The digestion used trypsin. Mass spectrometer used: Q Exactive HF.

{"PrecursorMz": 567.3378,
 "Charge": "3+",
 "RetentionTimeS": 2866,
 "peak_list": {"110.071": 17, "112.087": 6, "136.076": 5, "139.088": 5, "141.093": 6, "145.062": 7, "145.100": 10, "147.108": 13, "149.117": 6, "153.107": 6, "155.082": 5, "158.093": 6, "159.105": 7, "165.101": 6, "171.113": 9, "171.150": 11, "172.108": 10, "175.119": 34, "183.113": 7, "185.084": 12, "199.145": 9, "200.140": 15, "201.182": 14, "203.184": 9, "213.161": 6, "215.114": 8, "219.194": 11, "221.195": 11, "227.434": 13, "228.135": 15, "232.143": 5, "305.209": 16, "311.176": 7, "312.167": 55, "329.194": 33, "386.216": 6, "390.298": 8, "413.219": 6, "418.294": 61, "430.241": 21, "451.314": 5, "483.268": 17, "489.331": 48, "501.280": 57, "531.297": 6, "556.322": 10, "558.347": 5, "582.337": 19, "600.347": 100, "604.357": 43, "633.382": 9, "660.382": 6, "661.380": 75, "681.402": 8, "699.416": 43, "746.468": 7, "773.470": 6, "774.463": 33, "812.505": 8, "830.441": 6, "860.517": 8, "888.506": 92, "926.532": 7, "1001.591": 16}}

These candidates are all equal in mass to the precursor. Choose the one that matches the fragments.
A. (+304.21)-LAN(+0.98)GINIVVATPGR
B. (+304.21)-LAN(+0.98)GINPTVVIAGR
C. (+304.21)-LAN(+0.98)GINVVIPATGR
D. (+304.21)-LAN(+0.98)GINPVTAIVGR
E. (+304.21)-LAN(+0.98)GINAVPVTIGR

Option A.

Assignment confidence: 99%
Ions assigned: 600.35 (y6) | 888.51 (b6) | 661.38 (b4) | 418.29 (b1) | 501.28 (y5) | 312.17 (y3-NH3) | 489.33 (b2) | 604.36 (b3) | 699.42 (y7) | 175.12 (y1) | 329.19 (y3) | 774.46 (b5) | 430.24 (y4) | 582.34 (y6-H2O) | 483.27 (y5-H2O) | 1001.59 (b7) | 228.14 (internal IN) | 200.14 (internal IN-CO) | 171.15 (internal VV-CO) | 199.15 (internal VV) | 171.11 (internal GI) | 860.52 (a6) | 390.30 (a1) | 812.51 (y8) | 215.11 (y2-NH3) | 681.40 (y7-H2O) | 746.47 (a5) | 926.53 (y9) | 158.09 (y1-NH3) | 112.09 (R-NH3 immonium) | 213.16 (internal IV) | 165.10 (y3^2+) | 413.22 (y4-NH3) | 232.14 (y2) | 155.08 (internal PG)